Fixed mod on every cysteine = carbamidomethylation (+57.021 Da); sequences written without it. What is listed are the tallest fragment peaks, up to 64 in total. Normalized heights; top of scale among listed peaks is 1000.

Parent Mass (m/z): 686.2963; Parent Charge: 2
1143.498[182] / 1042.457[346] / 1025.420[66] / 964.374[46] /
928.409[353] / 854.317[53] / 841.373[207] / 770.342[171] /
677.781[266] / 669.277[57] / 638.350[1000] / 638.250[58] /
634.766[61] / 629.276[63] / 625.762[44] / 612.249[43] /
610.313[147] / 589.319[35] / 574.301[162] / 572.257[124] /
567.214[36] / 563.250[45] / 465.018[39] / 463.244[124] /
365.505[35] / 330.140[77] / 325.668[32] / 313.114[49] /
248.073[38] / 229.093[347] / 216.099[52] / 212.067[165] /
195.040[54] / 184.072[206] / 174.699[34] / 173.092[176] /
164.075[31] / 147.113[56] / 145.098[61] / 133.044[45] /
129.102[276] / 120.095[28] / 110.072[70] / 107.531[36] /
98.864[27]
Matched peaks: 129.102 (y(1)-H2O), 133.044 (Imm-C(cam)), 147.113 (y(1)), 212.067 (b(2)-NH3), 216.099 (internal NT), 229.093 (b(2)), 313.114 (b(3)-NH3), 330.140 (b(3)), 463.244 (y(3)), 563.250 (y(9)-H2O++), 572.257 (y(9)++), 610.313 (y(4)), 629.276 (y(10)++), 677.781 (precursor-NH3++), 770.342 (y(5)), 841.373 (y(6)), 928.409 (y(7)), 1025.420 (y(8)-NH3), 1042.457 (y(8)), 1143.498 (y(9))
Proposed peptides:
  NNTNSACFCRK 99%
Formula: C53H86N20O19S2; Calculated monoisotopic mass: 1370.5820 Da; Precursor mass error: -2.8 ppm; Explained intensity: 56%; Cleavages seen: 9 of 10; Measured neutral mass: 1370.578 Da; Order not shown by the fragments: C9-R10

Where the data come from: The sample comes from Homo sapiens. Conditions of this sample: strain: U2OS; treatment: hydroxyurea; time: 24 h; extract: His10-SUMO-2 conjugate purification (denaturing). The proteins were cleaved with trypsin. Tandem mass spectra were obtained by HCD.